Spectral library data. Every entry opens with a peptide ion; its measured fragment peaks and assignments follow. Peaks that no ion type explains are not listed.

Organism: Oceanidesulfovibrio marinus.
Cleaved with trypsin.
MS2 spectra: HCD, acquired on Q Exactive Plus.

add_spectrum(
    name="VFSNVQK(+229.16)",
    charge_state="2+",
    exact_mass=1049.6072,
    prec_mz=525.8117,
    mz_array=[120.081, 202.082, 219.149, 230.170, 247.144, 301.151, 349.150, 376.275, 448.219, 487.307, 504.334, 603.401, 717.446, 787.453, 804.478],
    intensity_array=[553, 264, 620, 530, 286, 143, 73, 771, 79, 158, 1000, 227, 117, 101, 301],
    label=["immonium F", "int. SN", "a2", "cleaved tag", "b2", "int. SNV", "int. FSN", "y1", "b4", "y2-NH3", "y2", "y3", "y4", "y5-NH3", "y5"]
)
Match probability: 99%